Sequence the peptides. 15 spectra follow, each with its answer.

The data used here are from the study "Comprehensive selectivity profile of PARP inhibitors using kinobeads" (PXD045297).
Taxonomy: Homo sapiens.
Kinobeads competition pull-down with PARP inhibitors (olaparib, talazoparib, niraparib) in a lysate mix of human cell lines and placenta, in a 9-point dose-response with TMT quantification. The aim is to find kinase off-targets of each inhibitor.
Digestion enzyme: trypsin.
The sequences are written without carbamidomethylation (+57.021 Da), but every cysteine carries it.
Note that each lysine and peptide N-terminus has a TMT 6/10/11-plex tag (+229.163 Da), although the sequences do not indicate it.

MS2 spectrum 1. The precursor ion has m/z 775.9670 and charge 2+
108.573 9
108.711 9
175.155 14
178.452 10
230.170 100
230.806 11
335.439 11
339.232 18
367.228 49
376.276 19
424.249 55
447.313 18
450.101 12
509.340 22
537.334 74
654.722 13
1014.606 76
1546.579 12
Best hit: HGIPLEEVAK
Match probability: 98%
Other possibilities: none
Identified fragments: 230.170 tag ion | 339.232 a1 | 367.228 b1 | 376.276 y1 | 424.249 b2 | 447.313 y2 | 509.340 a3 | 537.334 b3 | 1014.606 y7

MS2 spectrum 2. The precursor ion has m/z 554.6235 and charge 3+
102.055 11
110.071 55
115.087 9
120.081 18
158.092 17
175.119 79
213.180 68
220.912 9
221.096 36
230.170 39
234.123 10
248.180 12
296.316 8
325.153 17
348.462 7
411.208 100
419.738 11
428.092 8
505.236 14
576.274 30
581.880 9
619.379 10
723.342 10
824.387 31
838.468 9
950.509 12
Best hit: RIHSDTFASGGER
Match probability: 90%
Other possibilities: none
Identified fragments: 102.055 immonium E | 110.071 immonium H | 120.081 immonium F | 158.092 y1-17 | 175.119 y1 | 230.170 tag ion | 419.738 b5^2 | 505.236 y5 | 576.274 y6 | 619.379 b3-17 | 723.342 y7 | 824.387 y8 | 838.468 b5

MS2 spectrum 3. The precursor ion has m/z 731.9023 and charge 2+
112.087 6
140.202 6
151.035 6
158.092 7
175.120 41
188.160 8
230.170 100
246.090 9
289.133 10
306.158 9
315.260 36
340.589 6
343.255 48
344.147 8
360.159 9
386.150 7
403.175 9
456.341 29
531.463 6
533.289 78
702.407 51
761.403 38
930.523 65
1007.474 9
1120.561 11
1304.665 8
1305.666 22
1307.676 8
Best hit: LLMDLDINMR
Match probability: 99%
Other possibilities: none
Identified fragments: 112.087 immonium R-17 | 158.092 y1-17 | 175.120 y1 | 230.170 tag ion | 246.090 internal NM | 289.133 y2-17 | 306.158 y2 | 315.260 a1 | 343.255 b1 | 344.147 internal DLD | 360.159 internal LMD | 403.175 y3-17 | 456.341 b2 | 533.289 y4 | 702.407 b4 | 761.403 y6 | 930.523 b6 | 1007.474 y8 | 1120.561 y9

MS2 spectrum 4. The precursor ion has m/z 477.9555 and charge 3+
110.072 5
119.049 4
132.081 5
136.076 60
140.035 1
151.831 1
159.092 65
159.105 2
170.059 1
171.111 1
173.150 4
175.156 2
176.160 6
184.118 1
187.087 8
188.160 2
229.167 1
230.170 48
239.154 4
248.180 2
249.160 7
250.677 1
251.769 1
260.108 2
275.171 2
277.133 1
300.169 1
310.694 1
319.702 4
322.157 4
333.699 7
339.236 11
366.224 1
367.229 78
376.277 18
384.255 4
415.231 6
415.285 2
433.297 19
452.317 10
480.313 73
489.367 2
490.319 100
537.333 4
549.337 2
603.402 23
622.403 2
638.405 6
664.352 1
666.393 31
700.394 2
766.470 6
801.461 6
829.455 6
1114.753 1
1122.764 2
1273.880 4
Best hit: HIWYIGGK
Match probability: 99%
Other possibilities: none
Identified fragments: 110.072 immonium H | 136.076 immonium Y | 159.092 immonium W | 171.111 internal IG | 184.118 b1^2 | 230.170 tag ion | 300.169 internal IW | 333.699 b3^2 | 339.236 a1 | 367.229 b1 | 376.277 y1 | 415.231 b4^2 | 415.285 y2-18 | 433.297 y2 | 452.317 a2 | 480.313 b2 | 490.319 y3 | 603.402 y4 | 666.393 b3 | 766.470 y5 | 801.461 a4 | 829.455 b4

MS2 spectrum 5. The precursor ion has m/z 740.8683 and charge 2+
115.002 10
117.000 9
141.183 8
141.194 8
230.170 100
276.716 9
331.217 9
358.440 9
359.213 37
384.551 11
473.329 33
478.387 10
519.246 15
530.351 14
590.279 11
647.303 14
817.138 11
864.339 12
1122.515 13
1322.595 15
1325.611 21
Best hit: ECAGGCSGPK
Match probability: 99%
Other possibilities: none
Identified fragments: 230.170 tag ion | 331.217 a1 | 359.213 b1 | 473.329 y2 | 519.246 b2 | 530.351 y3 | 590.279 b3 | 647.303 b4 | 1122.515 y9

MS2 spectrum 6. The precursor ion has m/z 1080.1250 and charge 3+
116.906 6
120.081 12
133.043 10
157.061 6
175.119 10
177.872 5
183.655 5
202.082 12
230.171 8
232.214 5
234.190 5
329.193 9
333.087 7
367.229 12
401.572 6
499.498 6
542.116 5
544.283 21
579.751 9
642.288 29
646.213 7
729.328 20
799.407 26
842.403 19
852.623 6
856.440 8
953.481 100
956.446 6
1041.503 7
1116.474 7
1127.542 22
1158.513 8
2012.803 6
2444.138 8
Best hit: HCDSINSDFGSESGGCGDSSPGPSASQGPR
Match probability: 90%
Other possibilities: none
Identified fragments: 120.081 immonium F | 133.043 immonium C(cam) | 175.119 y1 | 202.082 internal NS | 230.171 tag ion | 329.193 y3 | 333.087 internal CGD | 367.229 b1 | 544.283 y5 | 579.751 b8^2 | 642.288 b3 | 729.328 b4 | 799.407 y8 | 842.403 b5 | 856.440 y9 | 953.481 y10 | 956.446 b6 | 1127.542 y12 | 1158.513 b8

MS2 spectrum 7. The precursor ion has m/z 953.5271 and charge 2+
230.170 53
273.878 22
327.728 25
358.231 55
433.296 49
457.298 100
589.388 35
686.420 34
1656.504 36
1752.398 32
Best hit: QVVESVGNQM[Oxidation]GVGK
Match probability: 90%
Other possibilities: none
Identified fragments: 230.170 tag ion | 358.231 b1 | 433.296 y2 | 457.298 b2 | 589.388 y4

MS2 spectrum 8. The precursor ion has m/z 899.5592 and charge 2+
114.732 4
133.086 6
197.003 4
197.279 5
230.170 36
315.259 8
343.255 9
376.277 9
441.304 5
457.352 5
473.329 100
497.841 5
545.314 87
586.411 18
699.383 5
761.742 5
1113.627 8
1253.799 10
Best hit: LSDPGISITVLPK
Match probability: 99%
Other possibilities: none
Identified fragments: 230.170 tag ion | 315.259 a1 | 343.255 b1 | 376.277 y1 | 441.304 y6-18^2 | 473.329 y2 | 545.314 b3 | 586.411 y3 | 699.383 b5 | 1113.627 b9 | 1253.799 y10

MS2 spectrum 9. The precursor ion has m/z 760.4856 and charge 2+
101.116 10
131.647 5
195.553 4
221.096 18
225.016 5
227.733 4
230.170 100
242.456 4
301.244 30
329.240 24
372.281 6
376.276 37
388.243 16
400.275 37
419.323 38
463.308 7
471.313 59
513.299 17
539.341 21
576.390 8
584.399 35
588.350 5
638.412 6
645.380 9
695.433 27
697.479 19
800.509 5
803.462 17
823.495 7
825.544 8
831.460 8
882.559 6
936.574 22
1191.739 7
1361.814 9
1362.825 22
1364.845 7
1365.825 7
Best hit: VAAILQGVYK
Match probability: 99%
Other possibilities: none
Identified fragments: 230.170 tag ion | 301.244 a1 | 329.240 b1 | 372.281 a2 | 376.276 y1 | 400.275 b2 | 471.313 b3 | 539.341 y2 | 584.399 b4 | 638.412 y3 | 695.433 y4 | 697.479 b5 | 823.495 y5 | 825.544 b6 | 882.559 b7 | 936.574 y6 | 1191.739 y9

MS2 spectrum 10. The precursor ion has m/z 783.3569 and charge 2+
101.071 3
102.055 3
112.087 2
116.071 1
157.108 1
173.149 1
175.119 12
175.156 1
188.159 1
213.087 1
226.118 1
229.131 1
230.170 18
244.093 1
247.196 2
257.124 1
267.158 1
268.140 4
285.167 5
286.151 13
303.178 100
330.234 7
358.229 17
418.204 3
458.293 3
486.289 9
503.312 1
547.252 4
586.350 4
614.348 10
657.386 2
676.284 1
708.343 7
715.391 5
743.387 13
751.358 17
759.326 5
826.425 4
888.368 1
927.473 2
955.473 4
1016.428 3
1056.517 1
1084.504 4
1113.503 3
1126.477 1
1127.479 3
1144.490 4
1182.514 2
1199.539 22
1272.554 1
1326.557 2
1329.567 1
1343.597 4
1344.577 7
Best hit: QQQEM[Oxidation]EEDQR
Match probability: 99%
Other possibilities: none
Identified fragments: 101.071 immonium Q | 102.055 immonium E | 112.087 immonium R-17 | 157.108 y1-18 | 175.119 y1 | 229.131 internal QQ-28 | 230.170 tag ion | 244.093 internal DQ | 257.124 internal QQ | 285.167 y2-18 | 286.151 y2-17 | 303.178 y2 | 330.234 a1 | 358.229 b1 | 418.204 y3 | 458.293 a2 | 486.289 b2 | 547.252 y4 | 586.350 a3 | 614.348 b3 | 676.284 y5 | 715.391 a4 | 743.387 b4 | 751.358 prec-64^2 | 759.326 y6-64 | 826.425 b5-64 | 888.368 y7-64 | 955.473 b6-64 | 1016.428 y8-64 | 1084.504 b7-64 | 1144.490 y9-64 | 1199.539 b8-64

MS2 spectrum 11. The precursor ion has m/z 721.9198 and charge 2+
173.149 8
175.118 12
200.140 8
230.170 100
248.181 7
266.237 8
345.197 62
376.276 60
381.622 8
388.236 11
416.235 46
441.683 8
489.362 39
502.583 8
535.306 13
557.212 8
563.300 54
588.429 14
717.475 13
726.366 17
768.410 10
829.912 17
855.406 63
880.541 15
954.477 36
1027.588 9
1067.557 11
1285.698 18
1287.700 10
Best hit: DAFYEVLK
Match probability: 99%
Other possibilities: none
Identified fragments: 230.170 tag ion | 345.197 b1 | 376.276 y1 | 388.236 a2 | 416.235 b2 | 489.362 y2 | 535.306 a3 | 563.300 b3 | 588.429 y3 | 717.475 y4 | 726.366 b4 | 855.406 b5 | 880.541 y5 | 954.477 b6 | 1027.588 y6 | 1067.557 b7

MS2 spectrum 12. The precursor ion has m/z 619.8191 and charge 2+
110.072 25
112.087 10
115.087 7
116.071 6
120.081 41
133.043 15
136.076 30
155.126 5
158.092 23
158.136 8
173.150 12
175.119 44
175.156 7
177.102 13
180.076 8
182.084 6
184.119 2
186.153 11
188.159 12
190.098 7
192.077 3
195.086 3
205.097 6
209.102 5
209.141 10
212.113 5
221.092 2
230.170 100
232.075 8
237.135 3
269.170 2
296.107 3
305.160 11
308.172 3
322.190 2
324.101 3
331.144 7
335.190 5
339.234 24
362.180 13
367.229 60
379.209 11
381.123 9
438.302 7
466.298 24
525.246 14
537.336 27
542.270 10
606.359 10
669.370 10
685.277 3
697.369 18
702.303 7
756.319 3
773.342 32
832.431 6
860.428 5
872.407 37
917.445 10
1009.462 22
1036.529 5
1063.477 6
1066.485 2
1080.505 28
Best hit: HVACYGFR
Match probability: 99%
Other possibilities: none
Identified fragments: 110.072 immonium H | 112.087 immonium R-17 | 120.081 immonium F | 133.043 immonium C(cam) | 136.076 immonium Y | 158.092 y1-17 | 175.119 y1 | 177.102 internal GF-28 | 205.097 internal GF | 221.092 internal YG | 230.170 tag ion | 232.075 internal AC | 296.107 internal CY-28 | 305.160 y2-17 | 322.190 y2 | 324.101 internal CY | 331.144 internal VAC | 339.234 a1 | 362.180 y3-17 | 367.229 b1 | 379.209 y3 | 381.123 internal CYG | 438.302 a2 | 466.298 b2 | 525.246 y4-17 | 537.336 b3 | 542.270 y4 | 669.370 a4 | 685.277 y5-17 | 697.369 b4 | 702.303 y5 | 756.319 y6-17 | 773.342 y6 | 832.431 a5 | 860.428 b5 | 872.407 y7 | 917.445 b6

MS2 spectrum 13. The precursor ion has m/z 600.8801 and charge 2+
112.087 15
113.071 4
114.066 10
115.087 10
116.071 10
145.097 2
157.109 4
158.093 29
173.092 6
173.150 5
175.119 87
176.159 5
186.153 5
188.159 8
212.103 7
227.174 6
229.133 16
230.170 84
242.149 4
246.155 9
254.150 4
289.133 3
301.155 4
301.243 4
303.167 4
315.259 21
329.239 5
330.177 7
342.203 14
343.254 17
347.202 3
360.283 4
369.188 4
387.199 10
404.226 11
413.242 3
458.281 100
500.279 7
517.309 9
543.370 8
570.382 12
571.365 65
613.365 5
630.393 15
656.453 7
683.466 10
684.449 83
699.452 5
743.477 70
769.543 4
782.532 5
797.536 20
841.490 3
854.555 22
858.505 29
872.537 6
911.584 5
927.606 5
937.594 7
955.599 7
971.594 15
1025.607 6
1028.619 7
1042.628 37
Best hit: LDILLGTAR
Match probability: 99%
Other possibilities: none
Identified fragments: 112.087 immonium R-17 | 145.097 internal TA-28 | 157.109 y1-18 | 158.093 y1-17 | 173.092 internal TA | 175.119 y1 | 227.174 internal IL | 229.133 y2-17 | 230.170 tag ion | 246.155 y2 | 315.259 a1 | 330.177 y3-17 | 342.203 internal DIL | 343.254 b1 | 347.202 y3 | 387.199 y4-17 | 404.226 y4 | 458.281 b2 | 500.279 y5-17 | 517.309 y5 | 543.370 a3 | 571.365 b3 | 613.365 y6-17 | 630.393 y6 | 656.453 a4 | 684.449 b4 | 743.477 y7 | 769.543 a5 | 797.536 b5 | 854.555 b6 | 858.505 y8 | 927.606 a7 | 937.594 b7-18 | 955.599 b7

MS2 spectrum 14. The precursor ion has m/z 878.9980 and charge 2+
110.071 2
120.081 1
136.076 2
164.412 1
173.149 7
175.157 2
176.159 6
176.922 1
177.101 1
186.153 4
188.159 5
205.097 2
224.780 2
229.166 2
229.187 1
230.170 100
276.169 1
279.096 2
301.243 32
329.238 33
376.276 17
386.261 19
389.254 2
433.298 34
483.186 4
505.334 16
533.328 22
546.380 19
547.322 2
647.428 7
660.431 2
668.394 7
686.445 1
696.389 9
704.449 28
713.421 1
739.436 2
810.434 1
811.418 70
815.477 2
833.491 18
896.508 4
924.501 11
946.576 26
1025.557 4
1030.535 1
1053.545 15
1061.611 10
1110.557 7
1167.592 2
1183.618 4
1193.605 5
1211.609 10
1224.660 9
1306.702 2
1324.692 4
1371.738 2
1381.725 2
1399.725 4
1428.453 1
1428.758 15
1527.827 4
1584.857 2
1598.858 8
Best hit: VGFYDIEGTLGK
Match probability: 99%
Other possibilities: none
Identified fragments: 120.081 immonium F | 136.076 immonium Y | 177.101 internal GF-28 | 205.097 internal GF | 230.170 tag ion | 279.096 internal YD | 301.243 a1 | 329.238 b1 | 376.276 y1 | 386.261 b2 | 433.298 y2 | 483.186 internal GFYD | 505.334 a3 | 533.328 b3 | 546.380 y3 | 647.428 y4 | 668.394 a4 | 686.445 y5-18 | 696.389 b4 | 704.449 y5 | 811.418 b5 | 815.477 y6-18 | 833.491 y6 | 896.508 a6 | 924.501 b6 | 946.576 y7 | 1053.545 b7 | 1061.611 y8 | 1110.557 b8 | 1183.618 a9 | 1193.605 b9-18 | 1211.609 b9 | 1224.660 y9 | 1306.702 b10-18 | 1324.692 b10 | 1371.738 y10 | 1381.725 b11 | 1428.758 y11

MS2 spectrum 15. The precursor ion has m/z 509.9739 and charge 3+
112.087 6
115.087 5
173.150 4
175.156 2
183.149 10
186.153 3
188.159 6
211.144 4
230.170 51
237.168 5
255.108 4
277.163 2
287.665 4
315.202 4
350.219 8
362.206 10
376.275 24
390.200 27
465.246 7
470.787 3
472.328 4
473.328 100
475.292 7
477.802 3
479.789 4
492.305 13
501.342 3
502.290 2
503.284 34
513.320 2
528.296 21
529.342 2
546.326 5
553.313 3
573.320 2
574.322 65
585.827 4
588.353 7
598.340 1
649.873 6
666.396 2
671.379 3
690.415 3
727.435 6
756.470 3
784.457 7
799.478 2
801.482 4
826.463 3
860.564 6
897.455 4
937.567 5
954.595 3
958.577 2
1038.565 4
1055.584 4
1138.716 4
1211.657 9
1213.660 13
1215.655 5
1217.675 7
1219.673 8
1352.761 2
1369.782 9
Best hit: CLAPIRDPK
Match probability: 99%
Other possibilities: none
Identified fragments: 112.087 immonium R-17 | 183.149 internal PI-28 | 211.144 internal PI | 230.170 tag ion | 237.168 y2^2 | 362.206 a1 | 376.275 y1 | 390.200 b1 | 470.787 b6^2 | 473.328 y2 | 475.292 a2 | 477.802 y6^2 | 503.284 b2 | 513.320 y7^2 | 528.296 b7^2 | 546.326 a3 | 574.322 b3 | 588.353 y3 | 671.379 b4 | 727.435 y4-17 | 784.457 b5 | 937.567 y6-17 | 954.595 y6 | 1038.565 b7-17 | 1055.584 b7 | 1138.716 y8